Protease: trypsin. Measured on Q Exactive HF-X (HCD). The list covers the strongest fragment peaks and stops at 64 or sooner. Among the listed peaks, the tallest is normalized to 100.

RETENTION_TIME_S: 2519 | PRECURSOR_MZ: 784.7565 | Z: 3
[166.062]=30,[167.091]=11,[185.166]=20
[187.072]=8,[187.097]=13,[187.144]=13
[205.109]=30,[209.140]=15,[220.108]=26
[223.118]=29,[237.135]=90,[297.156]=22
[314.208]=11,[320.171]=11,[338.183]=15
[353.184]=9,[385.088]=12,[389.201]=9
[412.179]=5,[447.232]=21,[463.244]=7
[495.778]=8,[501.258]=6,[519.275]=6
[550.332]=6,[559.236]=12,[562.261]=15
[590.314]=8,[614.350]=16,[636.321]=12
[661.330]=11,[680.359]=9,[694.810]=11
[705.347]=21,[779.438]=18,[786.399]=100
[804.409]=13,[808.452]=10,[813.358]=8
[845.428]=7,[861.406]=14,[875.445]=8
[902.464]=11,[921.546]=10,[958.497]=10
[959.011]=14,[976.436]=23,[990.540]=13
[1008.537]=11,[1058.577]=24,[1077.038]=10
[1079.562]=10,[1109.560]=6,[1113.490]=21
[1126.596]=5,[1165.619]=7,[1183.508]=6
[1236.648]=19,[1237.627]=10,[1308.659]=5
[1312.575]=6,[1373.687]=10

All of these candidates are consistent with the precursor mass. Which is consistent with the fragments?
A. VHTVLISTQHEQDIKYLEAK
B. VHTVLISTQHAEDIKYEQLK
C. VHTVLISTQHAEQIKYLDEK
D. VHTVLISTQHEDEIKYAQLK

Candidate B, VHTVLISTQHAEDIKYEQLK. Per candidate, the matched b and y ions number 8 for A, 12 for B, 10 for C and 8 for D.

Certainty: confident, 99%
Fragment assignments: y5 680.359, y6 +K 808.452, y7 +I 921.546, y9 +ED 1165.619, y10 +A 1236.648, y11 +H 1373.687, y14 2+ +STQ 845.428, y16 2+ +LI 958.497, y18 2+ +TV 1058.577, b2 +VH 237.135, b3 +T 338.183, b5 +VL 550.332, b3-H2O 320.171, a2 209.140, internal TVL 314.208